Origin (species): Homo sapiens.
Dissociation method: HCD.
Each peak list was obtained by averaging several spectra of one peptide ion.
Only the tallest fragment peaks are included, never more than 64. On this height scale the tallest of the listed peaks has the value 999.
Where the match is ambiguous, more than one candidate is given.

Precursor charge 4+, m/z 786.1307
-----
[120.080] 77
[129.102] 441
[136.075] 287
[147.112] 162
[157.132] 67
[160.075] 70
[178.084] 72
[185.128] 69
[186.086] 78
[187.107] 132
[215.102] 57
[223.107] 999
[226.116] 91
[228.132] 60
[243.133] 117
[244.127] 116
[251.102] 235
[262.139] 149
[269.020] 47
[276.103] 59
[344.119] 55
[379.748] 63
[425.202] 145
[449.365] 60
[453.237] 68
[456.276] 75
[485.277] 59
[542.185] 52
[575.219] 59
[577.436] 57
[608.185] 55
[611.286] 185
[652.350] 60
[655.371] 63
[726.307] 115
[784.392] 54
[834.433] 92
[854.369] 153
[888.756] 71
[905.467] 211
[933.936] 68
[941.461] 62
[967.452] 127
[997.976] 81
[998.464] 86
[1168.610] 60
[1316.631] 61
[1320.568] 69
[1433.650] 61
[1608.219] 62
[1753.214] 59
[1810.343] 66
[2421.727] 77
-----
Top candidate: SYLDKVQALEEANNDLENKIQDWYDK
Certainty: 90%
PTMs: none
Molecular formula: C138H209N35O49
Protein: Keratin, type I cytoskeletal 9 (KRT9, P35527)
Order not shown by the fragments: S1-Y2, L3-Q7, L9-K19
Assignments:
147.11 → y1+
262.14 → y2+
425.20 → y3+
611.29 → y4+
726.31 → y5+
854.37 → y6+
967.45 → y7+
251.10 → b2+
834.43 → b7+
905.47 → b8+
453.24 → b8++
129.10 → y1-H2O+
244.13 → y2-H2O+
223.11 → a2+
157.13 → internal-AL-CO
185.13 → internal-AL
186.09 → internal-AN
228.13 → internal-VQ
243.13 → internal-LE
344.12 → internal-NND
456.28 → internal-LDKV
485.28 → internal-LENK
136.08 → imm. Y